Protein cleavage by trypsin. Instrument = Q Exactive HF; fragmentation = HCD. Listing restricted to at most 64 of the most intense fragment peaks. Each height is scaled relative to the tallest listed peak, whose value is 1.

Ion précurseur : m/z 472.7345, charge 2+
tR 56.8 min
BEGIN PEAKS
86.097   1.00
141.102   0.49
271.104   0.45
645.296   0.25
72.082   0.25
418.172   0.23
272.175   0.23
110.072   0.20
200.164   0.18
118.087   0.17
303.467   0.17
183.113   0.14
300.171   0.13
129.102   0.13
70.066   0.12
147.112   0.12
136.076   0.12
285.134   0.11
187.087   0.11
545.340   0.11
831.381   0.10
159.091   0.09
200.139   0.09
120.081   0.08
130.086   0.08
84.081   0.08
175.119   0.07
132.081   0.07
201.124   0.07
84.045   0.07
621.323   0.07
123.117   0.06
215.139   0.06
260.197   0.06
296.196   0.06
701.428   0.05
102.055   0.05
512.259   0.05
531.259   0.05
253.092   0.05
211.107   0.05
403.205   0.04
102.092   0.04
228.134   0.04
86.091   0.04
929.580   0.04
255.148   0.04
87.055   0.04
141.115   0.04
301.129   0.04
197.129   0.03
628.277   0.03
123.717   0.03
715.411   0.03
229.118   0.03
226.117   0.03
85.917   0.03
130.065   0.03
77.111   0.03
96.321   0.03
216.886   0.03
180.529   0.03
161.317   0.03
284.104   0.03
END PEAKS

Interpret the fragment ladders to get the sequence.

A precursor at m/z 472.7345 with charge 2+ means a neutral mass of 943.454 Da.

y ladder, starting at 19.018 for water plus a proton, read from the C-terminus:
y2 271.104: +252.086 = maybe D + H; order not shown
y3 418.172: +147.068 = F
y4 531.259: +113.087 = L/I
y5 645.296: +114.037 = N
y6 831.381: +186.085 = W
Mass difference, last y ion to MH+: 113.08 = L/I

Together the steps give LWNLF<gap 252.086>, with each open stretch written as its mass. Read L as L or I.

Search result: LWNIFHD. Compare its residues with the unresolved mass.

Gap 252.086 -> HD (252.086)
The whole peptide comes to 943.455 Da, against 943.454 measured.

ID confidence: 99%
Fragment ions: y2 at 271.104, y3 at 418.172, y4 at 531.259, y5 at 645.296, y6 at 831.381, b2 at 300.171, y2-H2O at 253.092, y5-NH3 at 628.277, a2 at 272.175, int(NI-CO) at 200.139, int(NI) at 228.134, int(FH) at 285.134, int(WN) at 301.129, int(NIFH) at 512.259, immonium L/I at 86.097, immonium N at 87.055, immonium H at 110.072, immonium F at 120.081, immonium W at 159.091